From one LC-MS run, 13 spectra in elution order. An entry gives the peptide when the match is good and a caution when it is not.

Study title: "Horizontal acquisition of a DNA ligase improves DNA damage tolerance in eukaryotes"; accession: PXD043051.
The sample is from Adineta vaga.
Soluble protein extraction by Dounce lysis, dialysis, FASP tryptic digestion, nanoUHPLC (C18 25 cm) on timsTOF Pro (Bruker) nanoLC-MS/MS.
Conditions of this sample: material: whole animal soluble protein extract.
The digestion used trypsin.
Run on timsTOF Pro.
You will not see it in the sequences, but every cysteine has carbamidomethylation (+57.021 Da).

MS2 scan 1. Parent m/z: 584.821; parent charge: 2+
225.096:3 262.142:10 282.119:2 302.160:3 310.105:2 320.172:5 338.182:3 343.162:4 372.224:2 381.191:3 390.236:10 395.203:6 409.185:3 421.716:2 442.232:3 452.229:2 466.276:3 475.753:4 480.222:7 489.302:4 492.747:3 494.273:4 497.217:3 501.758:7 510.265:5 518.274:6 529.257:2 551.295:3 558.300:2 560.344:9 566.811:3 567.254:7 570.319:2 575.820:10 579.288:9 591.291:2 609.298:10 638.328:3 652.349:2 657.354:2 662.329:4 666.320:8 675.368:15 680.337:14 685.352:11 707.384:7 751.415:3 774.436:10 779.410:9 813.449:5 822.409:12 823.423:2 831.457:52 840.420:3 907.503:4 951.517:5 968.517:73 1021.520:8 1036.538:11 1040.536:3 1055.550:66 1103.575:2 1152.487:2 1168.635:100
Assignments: y(2) (262.14) | y(3) (390.24) | y(4) (489.30) | y(5) (560.34) | y(6) (675.37) | y(7) (774.44) | y(8) (831.46) | y(9) (968.52) | y(10) (1055.55) | b(3) (338.18) | b(4) (395.20) | b(5) (494.27) | b(6) (609.30) | b(7) (680.34) | b(8) (779.41) | b(9) (907.50) | y(3)-H2O (372.22) | y(6)-H2O (657.35) | y(8)-H2O (813.45) | y(9)-H2O++ (475.75) | b(3)-H2O (320.17) | b(6)-H2O (591.29) | b(7)-H2O (662.33) | a(5) (466.28) | a(8) (751.42) | parent-H2O++ (575.82) | parent (1168.64) | int(SHG) (282.12) | int(GVDA) (343.16) | int(SHGV) (381.19) | int(HGVD) (409.19)
Candidates, best first: {"ISHGVDAVKDK": "firm"}

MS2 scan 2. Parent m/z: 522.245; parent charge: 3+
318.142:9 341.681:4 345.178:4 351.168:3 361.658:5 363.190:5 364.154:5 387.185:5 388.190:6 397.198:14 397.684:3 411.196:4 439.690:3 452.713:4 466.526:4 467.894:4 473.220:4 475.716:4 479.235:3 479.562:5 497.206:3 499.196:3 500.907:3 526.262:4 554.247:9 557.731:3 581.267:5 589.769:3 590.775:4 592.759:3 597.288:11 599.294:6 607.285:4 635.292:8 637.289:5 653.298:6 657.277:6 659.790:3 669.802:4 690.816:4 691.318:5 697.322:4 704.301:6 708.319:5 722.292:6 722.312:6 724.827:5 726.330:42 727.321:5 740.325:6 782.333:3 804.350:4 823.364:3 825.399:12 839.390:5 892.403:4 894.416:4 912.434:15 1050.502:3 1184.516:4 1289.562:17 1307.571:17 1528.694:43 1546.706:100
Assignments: y(3) (363.19) | y(5) (597.29) | y(7) (825.40) | y(8) (912.43) | y(10)++ (589.77) | y(11) (1307.57) | b(3) (387.19) | b(5) (653.30) | b(6) (740.33) | y(3)-H2O (345.18) | y(8)-H2O (894.42) | y(10)-NH3++ (581.27) | y(11)-H2O (1289.56) | b(4)-NH3 (499.20) | b(5)-H2O++ (318.14) | b(6)-H2O (722.31) | b(6)-H2O++ (361.66) | b(8)-H2O++ (475.72) | b(10)-H2O (1184.52) | b(10)-H2O++ (592.76) | b(11)-H2O++ (657.28)
Candidates, best first: {"EKEEHSIDAYESK": "firm"}

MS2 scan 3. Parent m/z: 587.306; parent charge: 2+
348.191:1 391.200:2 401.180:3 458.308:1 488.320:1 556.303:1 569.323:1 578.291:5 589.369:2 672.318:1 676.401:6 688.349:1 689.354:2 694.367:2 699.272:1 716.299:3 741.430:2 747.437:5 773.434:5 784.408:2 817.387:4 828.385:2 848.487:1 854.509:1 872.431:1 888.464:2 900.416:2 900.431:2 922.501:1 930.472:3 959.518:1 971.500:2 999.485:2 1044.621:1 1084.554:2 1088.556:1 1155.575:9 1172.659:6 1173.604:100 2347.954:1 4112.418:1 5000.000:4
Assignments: y(4) (458.31) | y(6) (773.43) | y(7) (888.46) | b(3) (401.18) | b(5) (716.30) | b(7) (900.42) | b(8) (999.49) | b(5)-NH3 (699.27) | a(7) (872.43) | a(8) (971.50) | parent-H2O++ (578.29) | parent (1173.60)
Candidates, best first: {"REDWELAVR": "good"}

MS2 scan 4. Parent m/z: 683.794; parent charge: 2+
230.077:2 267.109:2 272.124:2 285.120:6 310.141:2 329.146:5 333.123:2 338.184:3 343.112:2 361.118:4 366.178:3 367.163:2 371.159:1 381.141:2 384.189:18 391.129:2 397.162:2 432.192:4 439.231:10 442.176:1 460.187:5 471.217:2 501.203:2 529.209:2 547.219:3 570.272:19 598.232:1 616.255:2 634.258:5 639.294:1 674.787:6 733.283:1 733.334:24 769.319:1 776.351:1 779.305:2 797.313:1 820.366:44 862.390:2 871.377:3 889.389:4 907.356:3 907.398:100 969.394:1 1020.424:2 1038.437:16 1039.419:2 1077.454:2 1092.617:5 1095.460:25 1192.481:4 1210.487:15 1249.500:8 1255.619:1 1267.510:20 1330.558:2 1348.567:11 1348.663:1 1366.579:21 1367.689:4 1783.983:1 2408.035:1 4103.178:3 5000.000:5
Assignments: y(2) (338.18) | y(3) (439.23) | y(4) (570.27) | y(5) (733.33) | y(6) (820.37) | y(7) (907.40) | y(8) (1038.44) | y(9) (1095.46) | y(10) (1210.49) | y(11) (1267.51) | b(3) (272.12) | b(4) (329.15) | b(5) (460.19) | b(6) (547.22) | b(8) (797.31) | y(7)-H2O (889.39) | y(8)-H2O (1020.42) | y(9)-H2O (1077.45) | y(11)-H2O (1249.50) | b(5)-H2O (442.18) | b(6)-H2O (529.21) | b(8)-H2O (779.31) | a(5) (432.19) | a(8) (769.32) | parent-H2O++ (674.79) | parent (1366.58) | int(GDG) (230.08) | int(GDGM) (361.12) | int(DGMS) (391.13)
Candidates, best first: {"VGDGMSSYMTYR": "firm"}
Likely interfering peptide: MHIAGEHAIPELLEAHKR/3 at m/z 684.70, with b(6) (639.29) | b(7) (776.35) | y(9) (1092.62) | y(16) (1783.98)

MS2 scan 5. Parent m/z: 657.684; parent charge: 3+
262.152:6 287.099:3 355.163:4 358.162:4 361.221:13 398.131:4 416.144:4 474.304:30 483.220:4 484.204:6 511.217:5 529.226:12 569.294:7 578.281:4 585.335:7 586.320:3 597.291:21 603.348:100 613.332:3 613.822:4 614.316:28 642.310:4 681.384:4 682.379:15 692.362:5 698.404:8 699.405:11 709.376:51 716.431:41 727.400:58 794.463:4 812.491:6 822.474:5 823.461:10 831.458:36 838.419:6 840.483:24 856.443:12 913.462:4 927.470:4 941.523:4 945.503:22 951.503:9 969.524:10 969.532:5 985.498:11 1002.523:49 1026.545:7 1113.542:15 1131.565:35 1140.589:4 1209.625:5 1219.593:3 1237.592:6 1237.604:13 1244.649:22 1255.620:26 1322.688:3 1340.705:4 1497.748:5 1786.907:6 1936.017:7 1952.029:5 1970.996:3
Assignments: y(2) (262.15) | y(3) (361.22) | y(4) (474.30) | y(5) (603.35) | y(6) (716.43) | y(7) (831.46) | y(8) (945.50) | y(9) (1002.52) | y(10) (1131.57) | y(11) (1244.65) | b(5) (614.32) | b(6) (727.40) | b(7) (840.48) | b(8) (969.52) | b(9) (1026.55) | b(10) (1140.59) | b(11) (1255.62) | b(13) (1497.75) | y(5)-H2O (585.34) | y(5)-NH3 (586.32) | y(6)-NH3 (699.41) | y(9)-NH3 (985.50) | y(11)-H2O++ (613.82) | y(12)-NH3 (1340.71) | b(3)-NH3 (355.16) | b(4)-H2O (483.22) | b(4)-NH3 (484.20) | b(5)-NH3 (597.29) | b(7)-H2O (822.47) | b(7)-NH3 (823.46) | b(11)-H2O (1237.60) | a(7) (812.49) | int(GND) (287.10) | int(DEL) (358.16) | int(EGND) (416.14)
Candidates, best first: {"QKDELILEGNDIELVSR": "firm"}

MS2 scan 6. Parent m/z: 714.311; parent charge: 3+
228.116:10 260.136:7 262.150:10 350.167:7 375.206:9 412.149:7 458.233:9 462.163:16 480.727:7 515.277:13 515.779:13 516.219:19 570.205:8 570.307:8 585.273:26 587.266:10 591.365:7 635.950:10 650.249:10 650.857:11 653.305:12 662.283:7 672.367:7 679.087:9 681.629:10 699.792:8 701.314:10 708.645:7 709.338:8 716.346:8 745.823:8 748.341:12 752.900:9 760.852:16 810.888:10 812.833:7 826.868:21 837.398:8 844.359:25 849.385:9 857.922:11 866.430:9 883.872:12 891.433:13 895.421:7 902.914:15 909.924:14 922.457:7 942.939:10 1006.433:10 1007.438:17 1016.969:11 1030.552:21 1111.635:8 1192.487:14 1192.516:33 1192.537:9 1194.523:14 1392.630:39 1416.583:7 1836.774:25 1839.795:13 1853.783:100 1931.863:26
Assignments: y(5) (585.27) | y(6) (748.34) | y(9) (1006.43) | y(10) (1192.52) | y(11)++ (653.31) | y(12) (1392.63) | y(13)++ (760.85) | y(15)++ (883.87) | y(16) (1853.78) | y(7)-H2O (844.36) | y(16)-NH3 (1836.77) | a(2) (260.14) | parent-NH3+++ (708.65) | int(SDMQ) (462.16)
Candidates, best first: {"TWSDMQSLWSGNYHSADR": "firm"}

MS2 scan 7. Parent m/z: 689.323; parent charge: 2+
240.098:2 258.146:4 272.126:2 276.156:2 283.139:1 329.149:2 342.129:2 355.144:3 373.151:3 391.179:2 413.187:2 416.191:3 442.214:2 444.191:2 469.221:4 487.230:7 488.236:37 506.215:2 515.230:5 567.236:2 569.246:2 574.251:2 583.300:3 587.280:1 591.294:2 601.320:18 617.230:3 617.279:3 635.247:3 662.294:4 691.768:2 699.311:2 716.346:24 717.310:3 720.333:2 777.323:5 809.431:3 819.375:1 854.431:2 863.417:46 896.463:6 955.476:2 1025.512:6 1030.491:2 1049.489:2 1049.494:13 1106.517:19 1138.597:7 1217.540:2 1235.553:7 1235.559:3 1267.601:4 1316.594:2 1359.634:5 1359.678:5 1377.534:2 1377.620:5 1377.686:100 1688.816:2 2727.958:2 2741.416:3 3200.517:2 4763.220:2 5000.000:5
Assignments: y(2) (276.16) | y(3) (391.18) | y(4) (488.24) | y(5) (601.32) | y(6) (716.35) | y(7) (863.42) | y(8) (1049.49) | y(9) (1106.52) | y(10) (1235.56) | b(3) (272.13) | b(4) (329.15) | b(5) (515.23) | b(6) (662.29) | b(7) (777.32) | y(2)-H2O (258.15) | y(10)-H2O (1217.54) | a(5) (487.23) | int(PDE) (342.13) | int(EGW) (373.15) | int(AEGW) (444.19)
Candidates, best first: {"AAEGWFDLPDEK": "firm"}

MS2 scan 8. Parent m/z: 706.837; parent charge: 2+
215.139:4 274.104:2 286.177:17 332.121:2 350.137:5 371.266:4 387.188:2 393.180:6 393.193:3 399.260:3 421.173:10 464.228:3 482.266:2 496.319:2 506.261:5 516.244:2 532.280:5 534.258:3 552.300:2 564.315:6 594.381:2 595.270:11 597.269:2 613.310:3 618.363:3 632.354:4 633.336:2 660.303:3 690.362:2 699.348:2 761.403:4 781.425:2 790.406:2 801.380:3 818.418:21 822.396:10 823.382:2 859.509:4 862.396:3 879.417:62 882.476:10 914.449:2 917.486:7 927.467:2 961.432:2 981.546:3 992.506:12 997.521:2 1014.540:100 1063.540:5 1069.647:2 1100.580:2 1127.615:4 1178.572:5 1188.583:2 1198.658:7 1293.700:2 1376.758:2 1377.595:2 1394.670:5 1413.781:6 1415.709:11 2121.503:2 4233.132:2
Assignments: y(3) (393.19) | y(4) (464.23) | y(5) (595.27) | y(7) (822.40) | y(8) (879.42) | y(9) (992.51) | y(10) (1063.54) | y(10)++ (532.28) | y(11) (1178.57) | b(3) (350.14) | b(4) (421.17) | b(5) (534.26) | b(8) (818.42) | y(8)-NH3 (862.40) | b(3)-H2O (332.12) | b(5)-H2O (516.24) | b(8)-NH3 (801.38) | a(4) (393.18) | a(5) (506.26) | int(SDA) (274.10) | int(SDAI) (387.19)
Candidates, best first: {"FSDAIGNIMASMR": "firm"}
Likely interfering peptide: TLALPVGEVMLNR/2 at m/z 706.90, with b(2) (215.14) | b(3) (286.18) | b(4) (399.26) | y(5) (632.35) | y(6) (761.40) | y(8) (917.49) | y(9) (1014.54) | y(11) (1198.66)

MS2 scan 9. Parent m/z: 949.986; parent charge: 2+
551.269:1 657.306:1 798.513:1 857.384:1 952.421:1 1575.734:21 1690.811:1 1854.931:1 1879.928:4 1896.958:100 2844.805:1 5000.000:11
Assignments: y(4) (551.27) | y(13) (1575.73)
Candidates, best first: {"IPIPPNTCDVQLLCMK": "tentative"}

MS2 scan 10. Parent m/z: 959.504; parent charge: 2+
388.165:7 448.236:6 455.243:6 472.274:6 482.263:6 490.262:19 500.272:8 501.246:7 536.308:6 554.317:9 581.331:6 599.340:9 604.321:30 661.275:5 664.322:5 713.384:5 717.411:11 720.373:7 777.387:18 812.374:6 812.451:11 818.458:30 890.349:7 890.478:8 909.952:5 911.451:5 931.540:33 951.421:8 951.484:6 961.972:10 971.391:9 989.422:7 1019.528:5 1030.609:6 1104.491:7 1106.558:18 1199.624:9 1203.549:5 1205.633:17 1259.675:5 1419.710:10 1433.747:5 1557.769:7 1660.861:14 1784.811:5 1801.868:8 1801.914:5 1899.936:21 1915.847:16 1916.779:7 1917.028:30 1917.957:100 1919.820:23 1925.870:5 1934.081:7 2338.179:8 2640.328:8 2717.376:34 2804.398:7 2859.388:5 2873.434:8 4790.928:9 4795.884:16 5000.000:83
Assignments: y(5) (490.26) | y(7) (720.37) | y(8) (777.39) | y(9) (890.48) | y(10) (1019.53) | y(11) (1106.56) | y(12) (1205.63) | y(16) (1660.86) | b(5) (500.27) | b(6) (599.34) | b(7) (713.38) | b(8) (812.45) | b(5)-H2O (482.26) | b(6)-H2O (581.33) | a(5) (472.27)
Candidates, best first: {"GTVLEVNVSELGMVTQGGK": "firm"}
Likely interfering peptide: VCQLCNDVLTLGVMAAR/2 at m/z 960.49, with b(3) (388.17) | y(4) (448.24) | y(6) (604.32) | y(7) (717.41) | y(8) (818.46) | b(7) (890.35) | y(9) (931.54) | b(8) (989.42) | y(10) (1030.61) | b(10) (1203.55) | y(12) (1259.68) | y(13) (1419.71)

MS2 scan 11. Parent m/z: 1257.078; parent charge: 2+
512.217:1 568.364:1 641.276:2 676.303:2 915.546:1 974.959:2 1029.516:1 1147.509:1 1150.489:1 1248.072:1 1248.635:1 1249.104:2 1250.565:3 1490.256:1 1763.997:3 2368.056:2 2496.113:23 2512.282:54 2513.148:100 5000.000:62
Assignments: b(6) (676.30) | y(19)-NH3 (2368.06) | b(5)-NH3 (512.22) | parent-H2O++ (1248.07) | parent (2513.15)
Candidates, best first: {"QANNTFYEFCACYLDLDKLK": "tentative"}

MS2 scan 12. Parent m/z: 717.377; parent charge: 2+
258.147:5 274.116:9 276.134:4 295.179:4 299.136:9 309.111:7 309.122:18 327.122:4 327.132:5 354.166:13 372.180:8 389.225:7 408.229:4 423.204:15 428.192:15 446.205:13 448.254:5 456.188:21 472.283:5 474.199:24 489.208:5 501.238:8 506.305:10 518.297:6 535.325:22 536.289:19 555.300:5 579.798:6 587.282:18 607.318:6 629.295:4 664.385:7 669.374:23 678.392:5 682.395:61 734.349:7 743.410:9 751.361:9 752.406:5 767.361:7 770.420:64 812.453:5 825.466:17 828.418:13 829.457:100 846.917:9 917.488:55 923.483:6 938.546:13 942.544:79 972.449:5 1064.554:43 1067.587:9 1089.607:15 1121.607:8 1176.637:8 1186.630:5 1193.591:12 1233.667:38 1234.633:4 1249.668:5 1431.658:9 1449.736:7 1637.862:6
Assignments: y(4) (535.33) | y(5) (682.40) | y(6) (829.46) | y(7) (942.54) | y(8) (1089.61) | y(9) (1176.64) | y(10) (1233.67) | y(4)-NH3 (518.30) | b(4)-H2O (327.13) | b(5)-H2O (474.20) | b(6)-H2O (587.28) | b(7)-H2O (734.35) | int(FLF) (408.23) | int(FFQ) (423.20) | int(LFFQ) (536.29) | int(FLFF) (555.30)
Candidates, best first: {"EAGSFLFFQLFK": "firm"}

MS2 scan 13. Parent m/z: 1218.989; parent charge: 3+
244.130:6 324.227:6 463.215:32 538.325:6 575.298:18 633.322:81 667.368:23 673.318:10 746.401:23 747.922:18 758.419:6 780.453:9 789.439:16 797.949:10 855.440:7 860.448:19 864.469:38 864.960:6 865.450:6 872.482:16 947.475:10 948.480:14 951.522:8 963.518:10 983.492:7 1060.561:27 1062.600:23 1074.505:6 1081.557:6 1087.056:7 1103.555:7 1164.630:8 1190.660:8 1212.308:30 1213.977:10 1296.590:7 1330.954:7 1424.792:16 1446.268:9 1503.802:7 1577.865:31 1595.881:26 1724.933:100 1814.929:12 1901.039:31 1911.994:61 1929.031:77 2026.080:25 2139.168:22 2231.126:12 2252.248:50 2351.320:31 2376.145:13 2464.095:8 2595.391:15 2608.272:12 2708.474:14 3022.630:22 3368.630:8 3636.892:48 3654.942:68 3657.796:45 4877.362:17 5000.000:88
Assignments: y(4) (463.22) | y(6) (633.32) | y(7) (746.40) | y(8) (860.45) | y(9) (947.48) | y(10) (1060.56) | b(14) (1595.88) | b(16) (1929.03) | b(17) (2026.08) | b(18) (2139.17) | b(19) (2252.25) | b(20) (2351.32) | b(22) (2595.39) | b(23) (2708.47) | b(26) (3022.63) | y(2)-NH3 (244.13) | b(14)-H2O (1577.87) | b(14)-H2O++ (789.44) | b(15)-H2O (1724.93) | b(16)-NH3 (1911.99) | b(25)-H2O++ (1446.27) | a(16) (1901.04) | parent (3654.94) | int(PIL) (324.23) | int(PILVD) (538.33) | int(PILVDE) (667.37)
Candidates, best first: {"ELLVYAIHTQQLVSFWPILVDELSNIGLDSNK": "good"}